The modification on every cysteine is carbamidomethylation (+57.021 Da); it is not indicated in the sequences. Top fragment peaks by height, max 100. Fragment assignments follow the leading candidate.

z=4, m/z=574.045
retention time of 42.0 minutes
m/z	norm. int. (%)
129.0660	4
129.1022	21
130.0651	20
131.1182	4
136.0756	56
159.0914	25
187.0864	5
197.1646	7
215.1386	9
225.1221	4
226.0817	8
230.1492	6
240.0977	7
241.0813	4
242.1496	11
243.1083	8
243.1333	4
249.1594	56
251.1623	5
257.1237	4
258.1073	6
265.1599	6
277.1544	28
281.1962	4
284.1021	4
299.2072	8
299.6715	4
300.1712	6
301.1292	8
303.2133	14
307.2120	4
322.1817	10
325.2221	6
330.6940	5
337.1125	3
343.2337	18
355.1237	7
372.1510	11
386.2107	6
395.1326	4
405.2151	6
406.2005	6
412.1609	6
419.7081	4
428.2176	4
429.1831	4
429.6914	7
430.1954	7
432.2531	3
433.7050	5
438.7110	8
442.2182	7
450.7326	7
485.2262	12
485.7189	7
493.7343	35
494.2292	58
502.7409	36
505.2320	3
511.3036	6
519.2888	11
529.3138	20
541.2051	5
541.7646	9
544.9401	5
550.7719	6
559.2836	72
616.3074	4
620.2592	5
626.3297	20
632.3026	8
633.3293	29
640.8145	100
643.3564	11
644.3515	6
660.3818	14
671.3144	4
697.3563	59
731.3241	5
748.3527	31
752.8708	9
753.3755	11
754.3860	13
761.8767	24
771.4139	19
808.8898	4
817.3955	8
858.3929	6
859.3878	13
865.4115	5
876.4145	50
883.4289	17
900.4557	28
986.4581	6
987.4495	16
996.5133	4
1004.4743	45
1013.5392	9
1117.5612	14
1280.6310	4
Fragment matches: 129.1022 y1-H2O+, 136.0756 Y immonium, 159.0914 W immonium, 215.1386 int. TL, 225.1221 int. EL-H2O, 230.1492 b2+, 240.0977 int. QE-H2O, 242.1496 int. IQ, 243.1083 int. NQ, 243.1333 int. EL, 249.1594 int. LY-CO, 257.1237 int. QQ, 258.1073 int. QE, 265.1599 b4++, 277.1544 int. LY, 300.1712 int. LW, 301.1292 int. WN, 303.2133 y2+, 322.1817 b5++, 325.2221 b3-H2O+, 343.2337 b3+, 372.1510 int. NQE, 386.2107 b6++, 405.2151 int. YIQ, 430.1954 y7-NH3++, 432.2531 y3+, 438.7110 y7++, 442.2182 b7-NH3++, 450.7326 b7++, 493.7343 y8-H2O++, 494.2292 y8-NH3++, 502.7409 y8++, 511.3036 b4-H2O+, 519.2888 y4+, 529.3138 b4+, 550.7719 y9-NH3++, 559.2836 y9++, 616.3074 y5-NH3+, 626.3297 b5-NH3+, 632.3026 y10-NH3++, 633.3293 y5+, 640.8145 y10++, 643.3564 b5+, 697.3563 y11++, 731.3241 y6-NH3+, 748.3527 y6+, 752.8708 y12-H2O++, 753.3755 y12-H2O++ isotope, 754.3860 b6-NH3+, 761.8767 y12++, 771.4139 b6+, 817.3955 y13-NH3++, 859.3878 y7-NH3+, 876.4145 y7+, 883.4289 b7-NH3+, 900.4557 b7+, 986.4581 y8-H2O+, 987.4495 y8-NH3+, 996.5133 b8-NH3+, 1004.4743 y8+, 1013.5392 b8+, 1117.5612 y9+, 1280.6310 y10+
Likeliest peptide: KTLWNQELYIQQDNSERK
Probability: 99%
Mods: none
Elemental formula: C100H157N29O33
Share of listed intensity explained: 84%
Cleavages seen: 15 of 17
Organism: Homo sapiens
Observed mass: 2292.151 Da
Residues whose order the peaks leave open: K1-T2, R17-K18

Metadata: The sample is from Homo sapiens. Protease used: trypsin. Spectra were acquired by HCD fragmentation.